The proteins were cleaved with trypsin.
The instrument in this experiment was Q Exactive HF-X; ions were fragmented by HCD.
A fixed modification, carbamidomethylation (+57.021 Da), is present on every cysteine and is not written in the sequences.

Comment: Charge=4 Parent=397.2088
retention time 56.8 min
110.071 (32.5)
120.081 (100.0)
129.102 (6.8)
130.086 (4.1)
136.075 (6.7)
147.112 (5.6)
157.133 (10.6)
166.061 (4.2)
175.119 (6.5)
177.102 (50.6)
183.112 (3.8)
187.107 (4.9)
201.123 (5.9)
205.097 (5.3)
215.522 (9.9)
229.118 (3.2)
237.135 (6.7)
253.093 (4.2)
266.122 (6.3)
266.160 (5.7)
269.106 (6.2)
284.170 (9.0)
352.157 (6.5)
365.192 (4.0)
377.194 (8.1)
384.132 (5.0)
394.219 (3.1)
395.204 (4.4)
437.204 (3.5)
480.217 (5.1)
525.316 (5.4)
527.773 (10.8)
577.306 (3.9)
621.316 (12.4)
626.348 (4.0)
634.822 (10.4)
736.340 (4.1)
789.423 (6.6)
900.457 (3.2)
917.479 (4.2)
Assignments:
* 147.112 = y(1)
* 284.170 = y(2)
* 525.316 = y(4)
* 789.423 = y(6)
* 917.479 = y(7)
* 527.773 = y(8)^2
* 577.306 = y(9)^2
* 634.822 = y(10)^2
* 205.097 = b(2)
* 129.102 = y(1)-H2O
* 130.086 = y(1)-NH3
* 266.160 = y(2)-H2O
* 394.219 = y(3)-H2O
* 395.204 = y(3)-NH3
* 900.457 = y(7)-NH3
* 177.102 = a(2)
* 201.123 = internal LD-CO
* 229.118 = internal LD
* 237.135 = internal VH
* 266.122 = internal HQ
* 352.157 = internal DVH
* 365.192 = internal VHQ
* 480.217 = internal DVHQ
* 110.071 = immonium H
* 120.081 = immonium F
* 136.075 = immonium Y
Leading candidate: GFLDVHQYTLQHK (secure)
Molecular formula: C73H108N20O20
Bond coverage: 9 of 12
Precursor neutral mass: 1584.806 Da